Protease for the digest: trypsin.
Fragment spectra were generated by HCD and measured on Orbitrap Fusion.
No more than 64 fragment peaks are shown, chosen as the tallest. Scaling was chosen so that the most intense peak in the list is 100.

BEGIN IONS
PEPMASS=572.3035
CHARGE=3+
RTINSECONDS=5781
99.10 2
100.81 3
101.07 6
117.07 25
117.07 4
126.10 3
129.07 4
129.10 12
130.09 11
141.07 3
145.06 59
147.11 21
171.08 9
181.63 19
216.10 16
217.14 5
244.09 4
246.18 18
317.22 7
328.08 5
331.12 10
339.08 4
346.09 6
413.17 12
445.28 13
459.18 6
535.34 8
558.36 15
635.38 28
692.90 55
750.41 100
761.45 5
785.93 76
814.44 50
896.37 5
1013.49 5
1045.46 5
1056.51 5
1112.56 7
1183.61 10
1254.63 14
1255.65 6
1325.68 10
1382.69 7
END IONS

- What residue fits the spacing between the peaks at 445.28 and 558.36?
  The two peaks differ by 113.08; this matches leucine or isoleucine (L/I), residue mass 113.08.

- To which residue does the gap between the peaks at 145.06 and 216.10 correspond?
  Observed 71.04, residue mass 71.04, matched to alanine (A).

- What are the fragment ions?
  147.11: y1
246.18: y2
317.22: y3
445.28: y5
558.36: y6
535.34: y10^2
635.38: y12^2
692.90: y13^2
750.41: y14^2
785.93: y15^2
814.44: y16^2
145.06: b2
216.10: b3
331.12: b4
129.10: y1-18
130.09: y1-17
117.07: a2
101.07: internal GA-28
129.07: internal GA
244.09: internal GAD

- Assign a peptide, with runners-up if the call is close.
  1. SGADDEALREIIGAAVK (99%)